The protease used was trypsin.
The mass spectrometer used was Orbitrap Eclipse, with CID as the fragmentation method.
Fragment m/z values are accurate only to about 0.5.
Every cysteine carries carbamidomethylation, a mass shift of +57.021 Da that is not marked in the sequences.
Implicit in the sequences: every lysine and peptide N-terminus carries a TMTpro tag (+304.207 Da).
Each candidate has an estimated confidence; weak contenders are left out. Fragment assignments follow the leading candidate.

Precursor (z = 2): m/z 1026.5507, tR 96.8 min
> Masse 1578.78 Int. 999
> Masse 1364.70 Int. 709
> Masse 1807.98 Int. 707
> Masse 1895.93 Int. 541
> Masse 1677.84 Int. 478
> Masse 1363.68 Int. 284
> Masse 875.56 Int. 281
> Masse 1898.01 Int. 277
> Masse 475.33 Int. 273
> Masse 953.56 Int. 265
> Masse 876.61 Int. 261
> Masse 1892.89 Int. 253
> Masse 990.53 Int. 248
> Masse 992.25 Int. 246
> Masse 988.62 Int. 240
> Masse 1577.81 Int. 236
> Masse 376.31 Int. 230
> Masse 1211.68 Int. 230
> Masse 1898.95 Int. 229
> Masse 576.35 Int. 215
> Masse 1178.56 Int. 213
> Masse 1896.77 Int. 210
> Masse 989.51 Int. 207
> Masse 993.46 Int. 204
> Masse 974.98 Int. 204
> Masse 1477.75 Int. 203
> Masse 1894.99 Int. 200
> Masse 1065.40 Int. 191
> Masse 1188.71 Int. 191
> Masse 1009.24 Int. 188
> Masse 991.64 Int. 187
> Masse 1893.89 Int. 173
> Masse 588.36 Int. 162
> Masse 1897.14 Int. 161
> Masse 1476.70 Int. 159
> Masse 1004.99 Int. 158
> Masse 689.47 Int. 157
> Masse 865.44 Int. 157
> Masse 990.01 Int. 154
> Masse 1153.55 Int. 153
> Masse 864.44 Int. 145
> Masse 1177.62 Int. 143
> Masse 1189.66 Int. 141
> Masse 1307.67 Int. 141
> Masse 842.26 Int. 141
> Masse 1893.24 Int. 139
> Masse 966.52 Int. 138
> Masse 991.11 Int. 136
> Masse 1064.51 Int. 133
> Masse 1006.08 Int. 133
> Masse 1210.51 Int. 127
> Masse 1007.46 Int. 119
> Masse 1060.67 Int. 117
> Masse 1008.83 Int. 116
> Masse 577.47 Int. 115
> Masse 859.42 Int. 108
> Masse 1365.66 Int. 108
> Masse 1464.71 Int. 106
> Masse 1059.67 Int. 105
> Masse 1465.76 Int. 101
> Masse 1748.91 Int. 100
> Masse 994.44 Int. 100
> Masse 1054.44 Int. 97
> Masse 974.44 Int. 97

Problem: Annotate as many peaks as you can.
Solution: 588.36 is y6 | 864.44 is y8 | 993.46 is y9 | 1064.51 is y10 | 1177.62 is y11 | 1363.68 is y13 | 1476.70 is y14 | 1577.81 is y15 | 376.31 is b1 | 576.35 is b3 | 689.47 is b4 | 875.56 is b6 | 988.62 is b7 | 1059.67 is b8 | 1188.71 is b9 | 1464.71 is b11 | 475.33 is b2 or y5 | 994.44 is y9 M+1 | 1189.66 is b9 M+1 | 1465.76 is b11 M+1

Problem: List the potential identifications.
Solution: AVTLGEIAEFELGGDAR
Match probability: 99%
Alternative assignments: none

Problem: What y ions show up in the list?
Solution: y6, y8, y9, y10, y11, y13, y14 and y15.

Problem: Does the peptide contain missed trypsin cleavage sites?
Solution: Count: 0.

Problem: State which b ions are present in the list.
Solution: b1, b3, b4, b6, b7, b8, b9 and b11.